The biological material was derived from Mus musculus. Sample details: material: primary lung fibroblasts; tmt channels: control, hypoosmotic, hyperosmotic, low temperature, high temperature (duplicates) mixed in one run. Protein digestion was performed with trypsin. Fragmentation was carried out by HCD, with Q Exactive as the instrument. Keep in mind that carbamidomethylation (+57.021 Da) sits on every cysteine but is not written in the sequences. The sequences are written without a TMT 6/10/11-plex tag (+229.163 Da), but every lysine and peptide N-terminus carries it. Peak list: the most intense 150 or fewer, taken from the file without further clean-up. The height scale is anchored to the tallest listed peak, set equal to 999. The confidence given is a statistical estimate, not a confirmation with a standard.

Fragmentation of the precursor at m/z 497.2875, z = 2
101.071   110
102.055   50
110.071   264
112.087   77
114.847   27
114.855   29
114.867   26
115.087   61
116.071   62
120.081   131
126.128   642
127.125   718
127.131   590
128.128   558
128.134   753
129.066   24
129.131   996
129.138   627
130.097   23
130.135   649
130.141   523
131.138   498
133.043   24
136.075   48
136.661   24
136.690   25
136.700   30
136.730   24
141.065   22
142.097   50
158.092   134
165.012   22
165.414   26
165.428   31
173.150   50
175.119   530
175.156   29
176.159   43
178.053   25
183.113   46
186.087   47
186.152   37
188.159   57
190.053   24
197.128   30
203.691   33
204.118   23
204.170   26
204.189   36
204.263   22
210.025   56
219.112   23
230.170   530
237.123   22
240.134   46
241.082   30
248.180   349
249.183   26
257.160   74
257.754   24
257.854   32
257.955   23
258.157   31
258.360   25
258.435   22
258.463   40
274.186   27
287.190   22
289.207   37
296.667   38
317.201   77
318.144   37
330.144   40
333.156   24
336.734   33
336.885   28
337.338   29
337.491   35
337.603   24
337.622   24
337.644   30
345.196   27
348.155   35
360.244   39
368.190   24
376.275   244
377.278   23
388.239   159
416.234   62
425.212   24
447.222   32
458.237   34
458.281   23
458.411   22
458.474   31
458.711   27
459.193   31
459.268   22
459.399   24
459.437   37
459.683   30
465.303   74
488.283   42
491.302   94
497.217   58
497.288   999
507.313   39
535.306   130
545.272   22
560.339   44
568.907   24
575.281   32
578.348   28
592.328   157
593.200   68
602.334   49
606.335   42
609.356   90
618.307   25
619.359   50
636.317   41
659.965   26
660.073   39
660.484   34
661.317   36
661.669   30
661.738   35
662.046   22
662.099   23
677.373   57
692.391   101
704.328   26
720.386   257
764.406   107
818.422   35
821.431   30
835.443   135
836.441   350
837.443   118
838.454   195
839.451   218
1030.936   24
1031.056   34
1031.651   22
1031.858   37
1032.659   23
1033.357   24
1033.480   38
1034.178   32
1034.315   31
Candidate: SAFGQVR, 0.99
Mods: only the fixed ones; Chemical formula: C41[13C]4H73N12[15N]O12; Precursor error: -0.2 ppm; Bond coverage: 6 of 6; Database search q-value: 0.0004; Residues the ladder does not order: none
Interpreted peaks: 101.07 -> immonium Q; 112.09 -> immonium R-17; 120.08 -> immonium F; 126.13 -> reporter ion; 127.13 -> reporter ion; 127.13 -> reporter ion; 128.13 -> reporter ion; 128.13 -> reporter ion; 129.13 -> reporter ion; 129.14 -> reporter ion; 130.14 -> reporter ion; 130.14 -> reporter ion; 131.14 -> reporter ion; 158.09 -> y1-17; 175.12 -> y1; 230.17 -> cleaved tag; 257.16 -> y2-17; 274.19 -> y2; 289.21 -> a1; 317.20 -> b1; 333.16 -> int. FGQ; 360.24 -> a2; 388.24 -> b2; 459.27 -> y4; 488.28 -> prec-18^2; 497.29 -> prec^2; 507.31 -> a3; 535.31 -> b3; 592.33 -> b4; 606.34 -> y5; 677.37 -> y6; 692.39 -> a5; 720.39 -> b5